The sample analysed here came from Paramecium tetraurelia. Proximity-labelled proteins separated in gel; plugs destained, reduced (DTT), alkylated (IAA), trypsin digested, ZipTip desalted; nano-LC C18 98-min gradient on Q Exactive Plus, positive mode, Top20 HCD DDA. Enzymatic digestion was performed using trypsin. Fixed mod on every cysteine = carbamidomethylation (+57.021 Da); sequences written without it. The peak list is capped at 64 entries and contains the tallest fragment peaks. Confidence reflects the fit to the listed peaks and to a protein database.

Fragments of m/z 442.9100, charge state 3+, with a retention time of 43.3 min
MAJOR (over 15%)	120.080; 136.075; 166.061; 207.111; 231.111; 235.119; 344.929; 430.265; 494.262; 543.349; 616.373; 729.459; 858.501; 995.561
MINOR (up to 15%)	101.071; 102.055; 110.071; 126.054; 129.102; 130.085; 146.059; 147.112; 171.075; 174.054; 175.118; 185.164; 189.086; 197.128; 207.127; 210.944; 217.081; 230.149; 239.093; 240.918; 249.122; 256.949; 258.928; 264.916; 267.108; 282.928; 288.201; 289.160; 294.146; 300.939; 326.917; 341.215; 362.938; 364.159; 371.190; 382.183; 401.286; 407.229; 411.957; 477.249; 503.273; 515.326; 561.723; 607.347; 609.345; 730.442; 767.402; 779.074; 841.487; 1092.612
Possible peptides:
#1 AYPHEITNILR, probability 99%
Formula: C60H95N17O17
Bonds covered: 9 of 10
From protein: Schlafen AlbA-2 domain-containing protein (GSPATT00023052001, A0E3L2)
Protein's organism: Paramecium tetraurelia
Measured neutral mass: 1325.708 Da
Order taken from the database: A1-Y2
Labelled peaks:
102.055,imm E
110.071,imm H
136.075,imm Y
175.118,y1
207.111,a2
235.119,int(PH)
267.108,int(HE)
288.201,y2
341.215,int(NIL)
364.159,int(PHE)
401.286,y3
515.326,y4
616.373,y5
729.459,y6
858.501,y7
995.561,y8
1092.612,y9